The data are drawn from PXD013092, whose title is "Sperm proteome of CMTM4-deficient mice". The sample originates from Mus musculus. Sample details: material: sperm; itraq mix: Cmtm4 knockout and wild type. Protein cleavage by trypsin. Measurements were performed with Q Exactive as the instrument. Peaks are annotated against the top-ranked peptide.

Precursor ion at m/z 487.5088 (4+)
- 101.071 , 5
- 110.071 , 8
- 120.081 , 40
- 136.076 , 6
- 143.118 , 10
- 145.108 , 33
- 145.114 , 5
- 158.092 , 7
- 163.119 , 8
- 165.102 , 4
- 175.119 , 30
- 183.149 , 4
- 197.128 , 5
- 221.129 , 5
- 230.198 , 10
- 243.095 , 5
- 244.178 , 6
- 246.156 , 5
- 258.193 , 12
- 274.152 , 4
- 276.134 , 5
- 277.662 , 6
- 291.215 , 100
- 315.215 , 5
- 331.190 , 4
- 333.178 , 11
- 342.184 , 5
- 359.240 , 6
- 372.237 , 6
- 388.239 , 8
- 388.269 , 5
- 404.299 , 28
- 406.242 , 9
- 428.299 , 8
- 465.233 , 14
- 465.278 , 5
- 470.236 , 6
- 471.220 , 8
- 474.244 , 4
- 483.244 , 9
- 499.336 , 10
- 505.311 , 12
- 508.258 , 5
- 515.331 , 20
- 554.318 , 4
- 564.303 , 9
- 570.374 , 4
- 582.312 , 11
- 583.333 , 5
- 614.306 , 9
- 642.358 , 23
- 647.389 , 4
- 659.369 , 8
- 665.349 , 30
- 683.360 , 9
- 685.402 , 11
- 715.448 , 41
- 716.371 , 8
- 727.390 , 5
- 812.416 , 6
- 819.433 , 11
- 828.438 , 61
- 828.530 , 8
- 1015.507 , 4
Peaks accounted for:
ion	m/z
Q immonium	101.07
H immonium	110.07
F immonium	120.08
whole tag	145.11
internal FQ	276.13
y1	291.22
b6-H2O²⁺	333.18
b6²⁺	342.18
y2	404.30
b4-H2O	465.23
b4	483.24
b9²⁺	508.26
y3-NH3	515.33
a5	554.32
b5-H2O	564.30
b5	582.31
y4	647.39
b6-H2O	665.35
b6	683.36
b7-H2O	812.42
y6	819.43
b9	1015.51
Candidate peptides: {"[iTRAQ4plex]-HGGSVTFQGIGDDQIK[iTRAQ4plex]": "confident, 99%"}
Molecular formula: C79[13C]6H135N23[15N]2O27
Calculated monoisotopic mass: 1946.0101 Da
Precursor error: -2.1 ppm
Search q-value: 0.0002